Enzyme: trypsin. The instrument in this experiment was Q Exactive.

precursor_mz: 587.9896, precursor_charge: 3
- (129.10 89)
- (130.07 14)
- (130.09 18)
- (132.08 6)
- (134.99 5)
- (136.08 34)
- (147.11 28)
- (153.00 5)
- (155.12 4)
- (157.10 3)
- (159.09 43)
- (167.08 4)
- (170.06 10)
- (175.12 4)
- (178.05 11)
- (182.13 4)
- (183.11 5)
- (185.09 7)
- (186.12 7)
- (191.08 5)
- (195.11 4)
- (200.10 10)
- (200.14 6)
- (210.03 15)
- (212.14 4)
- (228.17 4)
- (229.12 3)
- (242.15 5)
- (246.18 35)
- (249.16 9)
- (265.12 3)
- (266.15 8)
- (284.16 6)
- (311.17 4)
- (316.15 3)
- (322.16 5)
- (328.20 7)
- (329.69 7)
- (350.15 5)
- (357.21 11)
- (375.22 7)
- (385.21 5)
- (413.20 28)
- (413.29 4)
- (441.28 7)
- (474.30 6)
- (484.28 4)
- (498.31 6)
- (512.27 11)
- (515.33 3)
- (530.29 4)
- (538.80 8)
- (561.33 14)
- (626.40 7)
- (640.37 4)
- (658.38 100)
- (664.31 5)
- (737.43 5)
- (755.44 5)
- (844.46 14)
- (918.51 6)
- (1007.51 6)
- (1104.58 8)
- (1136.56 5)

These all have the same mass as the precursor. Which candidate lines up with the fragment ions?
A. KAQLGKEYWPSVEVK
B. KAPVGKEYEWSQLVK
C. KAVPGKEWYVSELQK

Option: A; peptide: KAQLGKEYWPSVEVK. A count of matched b and y ions gives 18 for A, 3 for B and 3 for C.

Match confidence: near certain
Peak annotations:
mz,ion
129.10,y(1)-H2O
130.09,y(1)-NH3
136.08,immonium Y
147.11,y(1)
157.10,internal PS-CO
159.09,immonium W
167.08,internal PS-H2O
182.13,b(2)-H2O
183.11,b(2)-NH3
185.09,internal PS
186.12,internal GK
200.10,internal AQ
200.14,b(2)
212.14,b(4)-H2O 2+
228.17,y(2)-H2O
229.12,internal VE
242.15,internal QL
246.18,y(2)
266.15,internal PSV-H2O
284.16,internal PSV
311.17,b(3)-NH3
316.15,internal SVE
322.16,internal YW-CO
328.20,b(3)
329.69,y(6) 2+
350.15,internal YW
357.21,y(3)-H2O
375.22,y(3)
413.20,internal PSVE
413.29,a(4)
441.28,b(4)
474.30,y(4)
498.31,b(5)
512.27,internal PSVEV
561.33,y(5)
626.40,b(6)
640.37,y(6)-H2O
658.38,y(6)
737.43,b(7)-H2O
755.44,b(7)
844.46,y(7)
918.51,b(8)
1007.51,y(8)
1104.58,b(9)
1136.56,y(9)